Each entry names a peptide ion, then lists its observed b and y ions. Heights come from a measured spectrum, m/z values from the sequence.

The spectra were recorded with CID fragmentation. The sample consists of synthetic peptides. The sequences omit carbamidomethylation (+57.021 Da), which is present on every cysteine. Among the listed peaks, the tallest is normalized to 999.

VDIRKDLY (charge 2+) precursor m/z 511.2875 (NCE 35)
404.240 (999) <y6++>
420.751 (130) <b7++>
461.753 (40) <y7++>
727.410 (40) <b6>
182.081 (20) <y1>
242.648 (20) <b4++>
295.165 (20) <y2>
364.208 (20) <b6++>
807.472 (20) <y6>
840.494 (20) <b7>
215.103 (10) <b2>
612.383 (10) <b5>

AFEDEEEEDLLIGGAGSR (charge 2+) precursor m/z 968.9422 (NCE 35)
504.252 (999) <y6>
617.337 (589) <y7>
1433.632 (569) <b12>
1320.548 (490) <b11>
730.421 (380) <y8>
1207.464 (260) <b10>
1087.574 (150) <y11>
447.231 (140) <y5>
958.532 (130) <y10>
1216.617 (130) <y12>
843.505 (110) <y9>
1094.380 (90) <b9>
1345.659 (90) <y13>
1490.653 (90) <b13>
1618.712 (70) <b15>
850.310 (60) <b7>
319.172 (50) <y3>
390.210 (40) <y4>
721.268 (40) <b6>
859.889 (30) <y16++>
1474.702 (30) <y14>
1547.675 (30) <b14>
1589.729 (30) <y15>
592.225 (20) <b5>
979.353 (20) <b8>
463.182 (10) <b4>
933.424 (10) <y17++>
1675.733 (10) <b16>
1762.765 (10) <b17>

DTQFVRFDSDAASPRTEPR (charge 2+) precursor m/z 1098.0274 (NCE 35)
1040.514 (999) <y18++>
1009.474 (647) <b8>
984.522 (579) <y9>
1010.972 (568) <b18++>
1211.533 (568) <b10>
1186.581 (397) <y11>
962.445 (238) <b17++>
894.447 (102) <b7>
1923.883 (91) <b17>
755.416 (34) <y6>
913.485 (34) <y8>
925.961 (34) <y16++>
1353.607 (34) <b12>
1693.793 (34) <b15>
502.262 (23) <y4>
747.378 (23) <b6>
842.448 (23) <y7>
847.400 (23) <b15++>
989.990 (23) <y17++>
1440.639 (23) <b13>
591.277 (11) <b5>
593.794 (11) <y11++>